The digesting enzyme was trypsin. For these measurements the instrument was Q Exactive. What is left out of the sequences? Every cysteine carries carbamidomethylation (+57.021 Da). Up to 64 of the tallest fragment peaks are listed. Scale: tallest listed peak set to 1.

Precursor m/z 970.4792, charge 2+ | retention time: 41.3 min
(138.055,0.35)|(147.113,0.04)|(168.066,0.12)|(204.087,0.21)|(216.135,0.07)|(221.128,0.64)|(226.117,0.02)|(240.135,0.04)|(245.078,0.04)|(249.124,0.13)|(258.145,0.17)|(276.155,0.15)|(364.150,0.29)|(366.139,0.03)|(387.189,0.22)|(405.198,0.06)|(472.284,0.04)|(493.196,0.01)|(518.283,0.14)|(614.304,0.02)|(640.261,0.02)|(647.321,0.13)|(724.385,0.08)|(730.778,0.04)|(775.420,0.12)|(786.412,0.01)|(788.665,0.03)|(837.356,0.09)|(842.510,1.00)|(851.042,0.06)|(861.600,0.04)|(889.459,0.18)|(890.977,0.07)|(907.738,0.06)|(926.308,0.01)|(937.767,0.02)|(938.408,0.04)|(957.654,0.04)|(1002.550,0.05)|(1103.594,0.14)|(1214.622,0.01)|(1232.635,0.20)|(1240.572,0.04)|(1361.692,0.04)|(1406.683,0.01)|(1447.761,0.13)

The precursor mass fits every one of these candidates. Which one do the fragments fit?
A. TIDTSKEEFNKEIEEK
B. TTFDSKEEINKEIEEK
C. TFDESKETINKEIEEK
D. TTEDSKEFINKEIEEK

C - TFDESKETINKEIEEK.

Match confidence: very high, 99%
Peak identities: 221.128 = a2, 364.150 = b3, 387.189 = y3-H2O, 1232.635 = y10, 889.459 = y7, 258.145 = y2-H2O, 276.155 = y2, 518.283 = y4, 1103.594 = y9, 249.124 = b2, 647.321 = y5, 1447.761 = y12, 775.420 = y6, 837.356 = b7, 724.385 = y12++, 216.135 = int. SK, 405.198 = y3, 1002.550 = y8, 147.113 = y1, 245.078 = int. DE, 938.408 = b8, 493.196 = b4, 1214.622 = y10-H2O